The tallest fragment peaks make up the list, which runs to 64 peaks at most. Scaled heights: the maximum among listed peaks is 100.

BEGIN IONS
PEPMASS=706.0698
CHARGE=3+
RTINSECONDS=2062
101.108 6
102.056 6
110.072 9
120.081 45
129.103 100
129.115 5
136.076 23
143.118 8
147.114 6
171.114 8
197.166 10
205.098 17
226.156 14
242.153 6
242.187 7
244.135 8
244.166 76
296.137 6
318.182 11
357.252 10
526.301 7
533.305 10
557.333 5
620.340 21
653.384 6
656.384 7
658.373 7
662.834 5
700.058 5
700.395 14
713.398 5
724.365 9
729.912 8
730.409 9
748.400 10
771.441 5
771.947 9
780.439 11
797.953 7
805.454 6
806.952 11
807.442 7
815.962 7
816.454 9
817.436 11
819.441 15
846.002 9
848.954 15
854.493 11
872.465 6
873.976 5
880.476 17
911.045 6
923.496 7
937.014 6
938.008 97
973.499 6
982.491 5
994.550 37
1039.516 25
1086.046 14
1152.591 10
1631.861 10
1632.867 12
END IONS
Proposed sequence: KIGALARPEDIFFTAELPK
Reliability: 0.99
Molecular formula: C99H158N24O27
Intensity explained: 66%
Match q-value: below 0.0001
Annotation:
a1	101.108
Imm-E	102.056
Imm-F	120.081
y1-H2O	129.103
Imm-R	129.115
internal-IG-CO	143.118
y1	147.114
internal-IG	171.114
y2-H2O	226.156
internal-IGA	242.153
b2	242.187
y2	244.166
y3	357.252
b10(2+)	526.301
y9(2+)	533.305
y5	557.333
b12(2+)	656.384
y6	658.373
precursor-H2O(3+)	700.058
precursor-NH3(3+)	700.395
b13(2+)	729.912
b13(2+) iso1	730.409
b14-H2O(2+)	771.441
b14-H2O(2+) iso1	771.947
b14(2+)	780.439
y7	805.454
b15-H2O(2+)	806.952
b15-NH3(2+)	807.442
b15(2+)	815.962
y14(2+)	817.436
y15(2+)	873.976
b16(2+)	880.476
b17(2+)	937.014
y17(2+)	938.008
y18(2+)	994.550

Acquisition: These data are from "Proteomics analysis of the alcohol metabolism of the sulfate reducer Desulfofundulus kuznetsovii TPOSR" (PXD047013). The sample analysed here came from Desulfofundulus sp. TPOSR. Protein digestion was performed with trypsin. Fragment spectra were generated by HCD and measured on Orbitrap Exploris 480.